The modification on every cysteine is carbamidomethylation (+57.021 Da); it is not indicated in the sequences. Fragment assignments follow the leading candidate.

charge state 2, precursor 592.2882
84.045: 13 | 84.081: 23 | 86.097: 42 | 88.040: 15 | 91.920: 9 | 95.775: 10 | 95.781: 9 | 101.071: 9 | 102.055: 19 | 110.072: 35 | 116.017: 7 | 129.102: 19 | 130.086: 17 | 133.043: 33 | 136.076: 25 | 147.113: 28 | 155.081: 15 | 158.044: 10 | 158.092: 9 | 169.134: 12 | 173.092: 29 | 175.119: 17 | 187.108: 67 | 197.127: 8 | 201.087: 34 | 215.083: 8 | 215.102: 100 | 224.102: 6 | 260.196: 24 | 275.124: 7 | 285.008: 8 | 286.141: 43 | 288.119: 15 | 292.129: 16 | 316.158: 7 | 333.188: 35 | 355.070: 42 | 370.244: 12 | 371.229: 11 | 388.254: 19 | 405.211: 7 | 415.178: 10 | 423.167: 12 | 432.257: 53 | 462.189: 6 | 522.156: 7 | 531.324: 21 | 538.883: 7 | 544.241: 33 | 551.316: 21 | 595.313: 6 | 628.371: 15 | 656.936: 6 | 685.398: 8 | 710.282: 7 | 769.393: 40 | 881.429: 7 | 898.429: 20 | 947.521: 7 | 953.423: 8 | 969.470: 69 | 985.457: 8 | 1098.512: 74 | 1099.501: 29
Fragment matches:
* 84.045 = immonium E-H2O
* 84.081 = immonium K-NH3
* 86.097 = immonium L/I
* 101.071 = immonium Q
* 102.055 = immonium E
* 129.102 = y1-H2O
* 130.086 = y1-NH3
* 136.076 = immonium Y
* 147.113 = y1
* 187.108 = a2
* 215.102 = b2
* 260.196 = y2
* 286.141 = b3
* 288.119 = internal AES
* 370.244 = y3-H2O
* 371.229 = y3-NH3
* 388.254 = y3
* 405.211 = internal YQI
* 415.178 = b4
* 423.167 = internal MYQ
* 551.316 = y4
* 769.393 = y6
* 898.429 = y7
* 969.470 = y8
Plausible peptides:
  AE(me)AESMYQIK (0.85)
Modifications: methylation on E2
Chemical formula: C51H82N12O18S
Calculated mass: 1182.5591 Da
Precursor mass error: +2.3 ppm
Matched intensity: 49%
Protein match: Keratin, type II cytoskeletal 8 (KRT8, P05787)
Protein positions: 276-285
Protein's organism: Homo sapiens
Residues the ladder does not order: A1-E2, S5-M6

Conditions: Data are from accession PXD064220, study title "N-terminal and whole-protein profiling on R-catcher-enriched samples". The sample is from Homo sapiens. The peptides come from proteins digested with trypsin. Tandem mass spectra were obtained on Q Exactive by means of HCD fragmentation.